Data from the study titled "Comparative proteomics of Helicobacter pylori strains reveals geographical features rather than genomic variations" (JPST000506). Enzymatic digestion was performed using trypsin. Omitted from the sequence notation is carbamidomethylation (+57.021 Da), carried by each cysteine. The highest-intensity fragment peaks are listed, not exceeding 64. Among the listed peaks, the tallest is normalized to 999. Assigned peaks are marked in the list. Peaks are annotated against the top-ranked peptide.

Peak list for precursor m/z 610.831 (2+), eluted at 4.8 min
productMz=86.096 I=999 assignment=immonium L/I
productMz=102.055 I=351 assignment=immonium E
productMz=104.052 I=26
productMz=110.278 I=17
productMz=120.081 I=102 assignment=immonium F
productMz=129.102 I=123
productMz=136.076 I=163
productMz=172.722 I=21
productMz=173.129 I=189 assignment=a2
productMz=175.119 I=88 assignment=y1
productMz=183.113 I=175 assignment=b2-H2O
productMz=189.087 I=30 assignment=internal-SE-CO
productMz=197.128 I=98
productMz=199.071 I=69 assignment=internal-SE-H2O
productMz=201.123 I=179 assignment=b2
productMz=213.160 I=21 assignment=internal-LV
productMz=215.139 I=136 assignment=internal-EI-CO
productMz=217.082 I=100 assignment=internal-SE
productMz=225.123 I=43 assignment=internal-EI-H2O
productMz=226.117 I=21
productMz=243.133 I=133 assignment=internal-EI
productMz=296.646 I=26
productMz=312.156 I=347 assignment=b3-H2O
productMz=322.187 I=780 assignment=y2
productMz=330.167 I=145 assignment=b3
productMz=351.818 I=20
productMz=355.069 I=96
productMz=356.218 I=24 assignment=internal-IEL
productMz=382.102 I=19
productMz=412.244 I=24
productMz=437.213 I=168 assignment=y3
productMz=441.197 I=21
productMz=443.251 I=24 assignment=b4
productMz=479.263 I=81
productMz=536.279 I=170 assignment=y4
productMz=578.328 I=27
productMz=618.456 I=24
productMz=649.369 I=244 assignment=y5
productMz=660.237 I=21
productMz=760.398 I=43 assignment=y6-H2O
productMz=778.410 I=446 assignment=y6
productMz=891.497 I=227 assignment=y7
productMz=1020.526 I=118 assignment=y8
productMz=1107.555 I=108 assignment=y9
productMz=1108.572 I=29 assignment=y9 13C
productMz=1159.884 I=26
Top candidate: LSEIELVDFR (confidence 0.99)
Bond coverage: 9 of 9
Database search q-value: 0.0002
Protein's organism: Helicobacter pylori
Precursor neutral mass: 1219.647 Da
Residues the ladder does not order: none